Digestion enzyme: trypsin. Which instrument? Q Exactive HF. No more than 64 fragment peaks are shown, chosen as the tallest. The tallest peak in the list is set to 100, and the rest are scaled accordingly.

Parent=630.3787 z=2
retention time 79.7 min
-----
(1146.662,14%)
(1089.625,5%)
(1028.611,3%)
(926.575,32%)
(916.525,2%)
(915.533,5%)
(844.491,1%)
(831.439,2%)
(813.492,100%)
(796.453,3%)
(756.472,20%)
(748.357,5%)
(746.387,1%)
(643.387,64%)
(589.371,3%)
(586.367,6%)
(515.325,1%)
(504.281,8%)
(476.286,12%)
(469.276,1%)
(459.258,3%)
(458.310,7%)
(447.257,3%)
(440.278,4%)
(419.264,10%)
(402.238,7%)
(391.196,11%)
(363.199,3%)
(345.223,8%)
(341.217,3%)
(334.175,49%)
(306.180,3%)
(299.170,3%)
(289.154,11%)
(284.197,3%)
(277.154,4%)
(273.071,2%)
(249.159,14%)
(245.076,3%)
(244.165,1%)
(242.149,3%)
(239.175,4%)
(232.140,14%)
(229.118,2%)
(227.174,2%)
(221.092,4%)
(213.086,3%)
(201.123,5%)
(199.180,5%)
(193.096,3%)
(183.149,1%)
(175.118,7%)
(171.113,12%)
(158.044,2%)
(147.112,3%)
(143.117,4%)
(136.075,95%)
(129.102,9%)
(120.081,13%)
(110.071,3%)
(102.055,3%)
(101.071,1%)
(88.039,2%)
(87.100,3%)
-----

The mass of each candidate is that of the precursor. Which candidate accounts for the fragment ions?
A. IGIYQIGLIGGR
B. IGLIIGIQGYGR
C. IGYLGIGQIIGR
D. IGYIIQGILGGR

Answer C: IGYLGIGQIIGR. How many b and y ions does each candidate match? 10 for A, 7 for B, 16 for C and 11 for D.

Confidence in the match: 99%
Peak identities:
* 101.071 = Imm-Q
* 136.075 = Imm-Y
* 143.117 = a_2
* 171.113 = b_2
* 175.118 = y_1
* 193.096 = internal GY-CO
* 199.180 = internal II-CO
* 221.092 = internal GY
* 227.174 = internal II
* 232.140 = y_2
* 242.149 = internal QI
* 249.159 = internal YL-CO
* 277.154 = internal YL
* 284.197 = internal LGI
* 299.170 = internal IGQ
* 306.180 = a_3
* 334.175 = b_3
* 341.217 = internal LGIG
* 345.223 = y_3
* 391.196 = internal GYLG
* 419.264 = a_4
* 447.257 = b_4
* 458.310 = y_4
* 476.286 = a_5
* 504.281 = b_5
* 586.367 = y_5
* 643.387 = y_6
* 756.472 = y_7
* 813.492 = y_8
* 915.533 = b_9
* 926.575 = y_9
* 1028.611 = b_10
* 1146.662 = y_11